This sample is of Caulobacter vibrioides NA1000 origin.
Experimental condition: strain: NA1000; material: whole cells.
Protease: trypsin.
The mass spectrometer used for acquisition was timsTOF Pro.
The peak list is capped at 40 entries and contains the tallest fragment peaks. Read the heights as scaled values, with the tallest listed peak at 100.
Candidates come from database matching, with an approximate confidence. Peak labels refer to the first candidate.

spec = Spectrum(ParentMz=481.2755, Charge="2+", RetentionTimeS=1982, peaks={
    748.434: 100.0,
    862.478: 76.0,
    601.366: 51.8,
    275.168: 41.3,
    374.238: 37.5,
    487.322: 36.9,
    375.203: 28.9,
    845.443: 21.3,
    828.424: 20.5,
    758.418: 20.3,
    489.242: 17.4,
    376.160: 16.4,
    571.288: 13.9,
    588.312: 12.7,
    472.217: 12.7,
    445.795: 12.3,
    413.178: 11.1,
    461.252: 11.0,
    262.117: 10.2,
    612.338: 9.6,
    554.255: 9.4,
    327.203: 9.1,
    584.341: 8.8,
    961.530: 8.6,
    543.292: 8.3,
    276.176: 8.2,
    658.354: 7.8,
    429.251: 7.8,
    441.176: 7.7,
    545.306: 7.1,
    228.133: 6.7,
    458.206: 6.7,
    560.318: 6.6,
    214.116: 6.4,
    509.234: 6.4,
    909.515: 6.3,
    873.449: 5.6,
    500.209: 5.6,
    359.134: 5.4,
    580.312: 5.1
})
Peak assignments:
y3: 275.168
y4: 374.238
y5: 487.322
y6: 601.366
y7: 748.434
y8: 862.478
b2: 214.116
b5: 588.312
b7: 758.418
y6-NH3: 584.341
y8-NH3: 845.443
b4-NH3: 458.206
b5-NH3: 571.288
a5: 560.318
NL internal: 228.133
NF internal: 262.117
NLV internal: 327.203
FNL internal: 375.203
NFN internal: 376.160
NFNL internal: 489.242
Peptide candidates: {"VNFNLVAGK": 0.99}
Formula: C44H72N12O12
Calculated monoisotopic mass: 960.5393 Da
Error: -2.9 ppm
Matched intensity: 75%
Organism: Caulobacter vibrioides
Order not shown by the fragments: G8-K9